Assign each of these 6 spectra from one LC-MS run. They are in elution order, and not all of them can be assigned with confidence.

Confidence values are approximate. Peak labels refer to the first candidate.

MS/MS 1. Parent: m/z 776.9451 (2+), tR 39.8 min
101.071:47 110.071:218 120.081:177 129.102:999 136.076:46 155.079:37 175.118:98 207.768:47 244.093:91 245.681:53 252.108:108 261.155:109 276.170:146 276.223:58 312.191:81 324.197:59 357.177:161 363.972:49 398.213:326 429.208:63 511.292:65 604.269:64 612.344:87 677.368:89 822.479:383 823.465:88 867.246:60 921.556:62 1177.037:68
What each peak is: H immonium at 110.071; F immonium at 120.081; y1-18 at 129.102; y2 at 261.155; b2 at 276.170; PIT internal at 312.191; NEI internal at 357.177; y3 at 398.213; y4 at 511.292; y5 at 612.344; y7 at 822.479; y8 at 921.556
Candidate peptides:
- FKNEIVPITIHNK (0.99)
Explained intensity: 71%
Order not fixed by the main ion series: F1-K2, N3-I5, P7-I8, N12-K13

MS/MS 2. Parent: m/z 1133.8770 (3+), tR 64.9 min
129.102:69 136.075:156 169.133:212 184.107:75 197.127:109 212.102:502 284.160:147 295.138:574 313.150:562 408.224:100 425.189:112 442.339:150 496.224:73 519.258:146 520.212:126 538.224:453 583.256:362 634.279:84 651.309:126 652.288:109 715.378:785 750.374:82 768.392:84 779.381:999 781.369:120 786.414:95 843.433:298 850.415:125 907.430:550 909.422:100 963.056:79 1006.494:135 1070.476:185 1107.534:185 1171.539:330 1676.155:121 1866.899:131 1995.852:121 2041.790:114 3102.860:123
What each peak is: y1-18 at 129.102; Y immonium at 136.075; PV-28 internal at 169.133; NP-28 internal at 184.107; PV internal at 197.127; NP internal at 212.102; PVS internal at 284.160; a3 at 313.150; y3 at 425.189; y4 at 496.224; y5-64 at 519.258; b5-18 at 538.224; y5 at 583.256; b6-18 at 651.309; b6-17 at 652.288; y7-64 at 715.378; b7-18 at 750.374; b7 at 768.392; y7 at 779.381; y8-64 at 786.414; y9-64 at 843.433; y8 at 850.415; y9 at 907.430; y10-64 at 1006.494; y11 at 1171.539
Candidate peptides:
- ENPNTIVVAGGDNYQGTAISNLTYGAPVSAM[Oxidation]MK (0.50)
- ENPNTIVVAGGDNYQGTAISNLTYGAPVSAMM[Oxidation]K (0.40)

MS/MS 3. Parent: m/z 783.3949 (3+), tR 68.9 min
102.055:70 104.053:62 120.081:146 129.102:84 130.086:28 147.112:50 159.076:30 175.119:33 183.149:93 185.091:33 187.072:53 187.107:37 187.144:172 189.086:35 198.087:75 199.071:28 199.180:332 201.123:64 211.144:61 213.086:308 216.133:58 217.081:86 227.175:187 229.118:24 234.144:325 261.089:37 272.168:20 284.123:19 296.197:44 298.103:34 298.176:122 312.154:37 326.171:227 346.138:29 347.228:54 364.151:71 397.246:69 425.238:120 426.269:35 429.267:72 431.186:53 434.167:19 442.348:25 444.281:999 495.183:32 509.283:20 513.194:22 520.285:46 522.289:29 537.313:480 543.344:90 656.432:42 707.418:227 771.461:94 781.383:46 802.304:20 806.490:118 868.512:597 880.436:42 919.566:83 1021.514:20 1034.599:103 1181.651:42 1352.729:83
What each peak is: E immonium at 102.055; M immonium at 104.053; F immonium at 120.081; y1-18 at 129.102; y1-17 at 130.086; y1 at 147.112; SA internal at 159.076; PL-28 internal at 183.149; PD-28 internal at 185.091; EG internal at 187.072; SE-28 internal at 189.086; SE-18 internal at 199.071; a2 at 199.180; LS internal at 201.123; PL internal at 211.144; PD internal at 213.086; y2-18 at 216.133; SE internal at 217.081; b2 at 227.175; DI internal at 229.118; y2 at 234.144; ME internal at 261.089; APD internal at 284.123; b3-18 at 296.197; PLS internal at 298.176; PDI internal at 326.171; SEF-18 internal at 346.138; y3 at 347.228; SEF internal at 364.151; VPLS internal at 397.246; b4-18 at 425.238; y4-18 at 426.269; y4 at 444.281; PDIVP internal at 522.289; y5 at 543.344; y6 at 656.432; y7 at 771.461; y8 at 868.512
Candidate peptides:
- LLSEFSAMEGENTAPDIVPLSK (0.90)
Explained intensity: 71%
Order not fixed by the main ion series: S3-A14
Further peaks fit a co-eluting peptide: TLGNFDLVGIPPAPR (2+), giving y1 at 175.119; y5 at 537.313; y7 at 707.418; y8 at 806.490; y9 at 919.566; y10 at 1034.599; y13 at 1352.729

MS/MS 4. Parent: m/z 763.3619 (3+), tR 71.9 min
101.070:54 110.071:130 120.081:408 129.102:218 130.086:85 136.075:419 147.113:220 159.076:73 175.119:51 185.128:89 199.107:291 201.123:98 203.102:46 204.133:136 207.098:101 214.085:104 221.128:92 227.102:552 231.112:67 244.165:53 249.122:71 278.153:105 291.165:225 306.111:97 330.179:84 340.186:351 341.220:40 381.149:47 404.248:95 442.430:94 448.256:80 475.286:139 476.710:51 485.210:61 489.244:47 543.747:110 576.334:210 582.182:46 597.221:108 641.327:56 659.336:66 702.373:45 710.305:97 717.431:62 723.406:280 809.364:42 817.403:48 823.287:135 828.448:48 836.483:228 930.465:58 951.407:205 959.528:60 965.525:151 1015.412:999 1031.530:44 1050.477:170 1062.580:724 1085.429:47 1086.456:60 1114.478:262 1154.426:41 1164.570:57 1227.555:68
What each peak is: Q immonium at 101.070; F immonium at 120.081; y1-18 at 129.102; y1-17 at 130.086; Y immonium at 136.075; y1 at 147.113; b2-64 at 231.112; y2 at 278.153; y4 at 448.256; b5 at 582.182; y7 at 717.431; b8 at 823.287; y9 at 959.528; b10 at 1085.429
Candidate peptides:
- FM[Oxidation]DGDPSGYVLMNQGVIAVMK (0.90)
Explained intensity: 21%
Order not fixed by the main ion series: F1-D5, P6-G8, Y9-V10, L11-M12, N13-Q14, G15-I17, A18-V19
Further peaks fit a co-eluting peptide: TGM[Oxidation]LSEHQDVLPELFTALSGK (3+), giving b2 at 159.076; y2 at 204.133; y3 at 291.165; b3 at 306.111; y4 at 404.248; y5 at 475.286; y6 at 576.334; y8 at 836.483; y9 at 965.525; b9 at 1015.412; y10 at 1062.580; b10 at 1114.478; b11 at 1227.555

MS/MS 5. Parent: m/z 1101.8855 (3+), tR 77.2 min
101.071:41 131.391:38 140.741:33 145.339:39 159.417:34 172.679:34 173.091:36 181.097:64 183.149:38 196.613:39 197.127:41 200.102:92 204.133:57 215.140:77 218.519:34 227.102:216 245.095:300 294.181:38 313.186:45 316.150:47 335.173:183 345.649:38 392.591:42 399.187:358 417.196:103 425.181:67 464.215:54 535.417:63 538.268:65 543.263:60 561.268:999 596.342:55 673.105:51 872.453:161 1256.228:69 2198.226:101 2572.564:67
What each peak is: Q immonium at 101.071; AT internal at 173.091; IT-18 internal at 197.127; AQ internal at 200.102; y2 at 204.133; IT internal at 215.140; PE internal at 227.102; PM[Oxidation] internal at 245.095; LAQ internal at 313.186; b3 at 316.150; y3 at 335.173; b4-18 at 399.187; b4 at 417.196; y4 at 464.215; y5-18 at 543.263; y5 at 561.268; PLSQGI internal at 596.342; y8 at 872.453
Candidate peptides:
- SDITITDPLSQGILAQAQYATPM[Oxidation]PTIPEMGK (0.60)

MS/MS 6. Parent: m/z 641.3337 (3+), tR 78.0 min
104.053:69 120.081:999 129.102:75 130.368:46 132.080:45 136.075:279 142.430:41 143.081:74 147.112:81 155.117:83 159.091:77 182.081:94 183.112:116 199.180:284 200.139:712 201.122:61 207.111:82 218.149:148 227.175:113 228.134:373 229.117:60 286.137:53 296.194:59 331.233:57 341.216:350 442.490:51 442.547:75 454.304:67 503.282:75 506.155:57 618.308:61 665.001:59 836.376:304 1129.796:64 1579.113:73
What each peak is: M immonium at 104.053; F immonium at 120.081; y1-18 at 129.102; y1 at 147.112; IL-28 internal at 199.180; a2 at 200.139; y2-17 at 201.122; y2 at 218.149; IL internal at 227.175; b2 at 228.134; DI internal at 229.117; GDI internal at 286.137; y3 at 331.233; b3 at 341.216; b4 at 454.304; y5 at 503.282; y6 at 618.308; y8 at 836.376
Candidate peptides:
- NILIITDGVFSMDGDIAK (0.99)
Explained intensity: 74%
Order not fixed by the main ion series: N1-I2, I5-F10, S11-M12, G14-D15

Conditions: Enzyme used for proteolysis: trypsin. MS instrument: Q Exactive.